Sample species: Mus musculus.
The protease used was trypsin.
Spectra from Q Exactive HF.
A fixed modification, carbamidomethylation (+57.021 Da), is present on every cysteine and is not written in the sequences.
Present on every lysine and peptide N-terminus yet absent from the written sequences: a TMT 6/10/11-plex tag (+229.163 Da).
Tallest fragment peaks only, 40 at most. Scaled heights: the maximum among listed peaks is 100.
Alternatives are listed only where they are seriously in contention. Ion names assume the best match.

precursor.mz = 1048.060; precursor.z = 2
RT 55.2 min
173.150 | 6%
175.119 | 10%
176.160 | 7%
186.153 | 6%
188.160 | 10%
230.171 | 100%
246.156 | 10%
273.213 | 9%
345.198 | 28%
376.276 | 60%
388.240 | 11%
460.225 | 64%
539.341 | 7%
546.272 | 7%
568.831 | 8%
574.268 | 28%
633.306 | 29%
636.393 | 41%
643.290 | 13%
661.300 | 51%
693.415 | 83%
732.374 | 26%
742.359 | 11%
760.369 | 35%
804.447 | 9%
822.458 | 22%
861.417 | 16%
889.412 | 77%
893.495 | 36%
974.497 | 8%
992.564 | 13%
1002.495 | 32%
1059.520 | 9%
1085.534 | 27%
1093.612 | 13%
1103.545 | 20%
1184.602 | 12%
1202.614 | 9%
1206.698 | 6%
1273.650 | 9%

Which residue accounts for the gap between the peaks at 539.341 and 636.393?
Between the peaks lies a gap of 97.052, matching proline (P), for which the residue mass is 97.053.

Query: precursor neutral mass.
M = (m/z − 1.00728) × 2 = 2094.105 Da.

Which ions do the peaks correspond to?
376.276 y1, 539.341 y2, 636.393 y3, 693.415 y4, 822.458 y5, 893.495 y6, 992.564 y7, 1093.612 y8, 1206.698 y9, 345.198 b1, 460.225 b2, 574.268 b3, 661.300 b4, 760.369 b5, 889.412 b6, 1002.495 b7, 1103.545 b8, 1202.614 b9, 1273.650 b10, 804.447 y5-H2O, 643.290 b4-H2O, 742.359 b5-H2O, 1085.534 b8-H2O, 1184.602 b9-H2O, 546.272 a3, 633.306 a4, 732.374 a5, 861.417 a6, 974.497 a7, 230.171 whole tag

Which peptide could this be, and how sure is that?
DDNSVELTVAEGPYK (99%)

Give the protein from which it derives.
Neutral alpha-glucosidase AB (Ganab, Q8BHN3), residues 134 to 148.